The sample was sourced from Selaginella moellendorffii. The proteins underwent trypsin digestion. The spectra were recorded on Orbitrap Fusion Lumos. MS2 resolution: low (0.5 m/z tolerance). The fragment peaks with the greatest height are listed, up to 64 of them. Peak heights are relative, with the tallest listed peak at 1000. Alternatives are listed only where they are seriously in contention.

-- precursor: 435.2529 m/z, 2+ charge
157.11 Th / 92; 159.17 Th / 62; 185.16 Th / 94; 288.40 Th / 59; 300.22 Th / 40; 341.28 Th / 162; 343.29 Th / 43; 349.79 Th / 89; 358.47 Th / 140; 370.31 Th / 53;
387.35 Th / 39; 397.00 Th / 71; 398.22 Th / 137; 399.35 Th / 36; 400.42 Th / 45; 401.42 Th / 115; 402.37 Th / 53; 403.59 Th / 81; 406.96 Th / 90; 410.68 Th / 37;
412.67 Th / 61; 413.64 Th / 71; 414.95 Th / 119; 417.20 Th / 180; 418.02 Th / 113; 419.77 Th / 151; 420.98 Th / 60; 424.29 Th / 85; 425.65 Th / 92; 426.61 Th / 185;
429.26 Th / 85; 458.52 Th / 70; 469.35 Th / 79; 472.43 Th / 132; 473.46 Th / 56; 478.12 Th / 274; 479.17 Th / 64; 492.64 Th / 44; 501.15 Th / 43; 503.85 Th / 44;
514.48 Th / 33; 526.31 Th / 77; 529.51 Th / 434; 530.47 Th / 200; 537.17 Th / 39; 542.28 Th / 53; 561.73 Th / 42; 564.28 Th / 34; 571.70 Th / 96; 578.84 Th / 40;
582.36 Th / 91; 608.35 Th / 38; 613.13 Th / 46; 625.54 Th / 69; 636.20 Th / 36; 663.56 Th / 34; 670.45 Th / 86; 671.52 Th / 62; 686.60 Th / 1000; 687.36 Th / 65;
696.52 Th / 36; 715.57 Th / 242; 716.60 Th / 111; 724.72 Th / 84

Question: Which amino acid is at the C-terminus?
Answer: Arginine, written R.

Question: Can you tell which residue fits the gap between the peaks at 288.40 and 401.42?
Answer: That is a gap of 113.02, so it matches leucine or isoleucine (L/I) (residue mass 113.08).

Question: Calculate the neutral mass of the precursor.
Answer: Result 868.491 Da; calc: (m/z − 1.00728) × 2.

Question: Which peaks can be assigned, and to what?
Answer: y2 +LR (288.40) | y3 +L (401.42) | y4 +A (472.43) | y5 +G (529.51) | y6 +W (715.57) | y6^2 (358.47) | y7^2 +P (406.96) | b3 +GPW (341.28) | b4 +G (398.22) | b5 +A (469.35) | b6 +L (582.36) | y1-H2O (157.11) | a4 (370.31) | prec-H2O^2 (426.61) | immonium W (159.17) | b4 13C (399.35) | y4 13C (473.46) | y5 13C (530.47) | y6 13C (716.60)

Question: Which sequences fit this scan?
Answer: GPWGALLR
Conf.: 99%
Not ruled out: -

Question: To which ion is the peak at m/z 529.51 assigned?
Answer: At m/z 529.51: y5, corresponding to the last 5 residues (GALLR), charge 1+.

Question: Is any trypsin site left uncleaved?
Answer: Missed cleavages: none.

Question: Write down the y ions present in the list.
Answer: y2, y3, y4, y5, y6 and y7.

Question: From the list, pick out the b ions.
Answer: b3, b4, b5 and b6.